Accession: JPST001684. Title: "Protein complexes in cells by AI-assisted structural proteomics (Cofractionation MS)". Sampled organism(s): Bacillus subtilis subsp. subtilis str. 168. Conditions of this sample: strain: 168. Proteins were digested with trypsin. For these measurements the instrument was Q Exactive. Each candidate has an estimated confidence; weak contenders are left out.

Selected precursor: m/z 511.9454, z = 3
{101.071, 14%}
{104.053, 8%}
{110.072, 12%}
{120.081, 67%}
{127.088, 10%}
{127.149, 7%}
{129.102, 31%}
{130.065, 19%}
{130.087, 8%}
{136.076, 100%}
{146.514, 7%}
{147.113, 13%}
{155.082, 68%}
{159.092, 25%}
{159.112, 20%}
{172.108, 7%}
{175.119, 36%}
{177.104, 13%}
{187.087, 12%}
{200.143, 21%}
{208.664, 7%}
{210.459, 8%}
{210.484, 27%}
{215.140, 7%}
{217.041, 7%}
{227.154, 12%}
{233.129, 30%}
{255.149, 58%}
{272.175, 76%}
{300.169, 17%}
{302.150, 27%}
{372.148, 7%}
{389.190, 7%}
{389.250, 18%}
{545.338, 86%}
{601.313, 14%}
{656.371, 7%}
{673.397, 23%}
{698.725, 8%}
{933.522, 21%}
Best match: WLPGFPYQGVTIR [0.99]
Mods: none; Molecular formula: C75H108N18O17; Calculated mass: 1532.8140 Da; Matched intensity: 64%; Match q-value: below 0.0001; Precursor neutral mass: 1532.814 Da; Order taken from the database: W1-L2, P3-F5, P6-Y7, G9-V10, T11-I12
Ion assignments: 175.119 y(1) | 389.250 y(3) | 545.338 y(5) | 673.397 y(6) | 933.522 y(8) | 300.169 b(2) | 601.313 b(5) | 656.371 y(6)-NH3 | 272.175 a(2) | 127.088 internal PG-CO | 155.082 internal PG | 215.140 internal TI | 302.150 internal PGF | 101.071 imm. Q | 120.081 imm. F | 136.076 imm. Y | 159.092 imm. W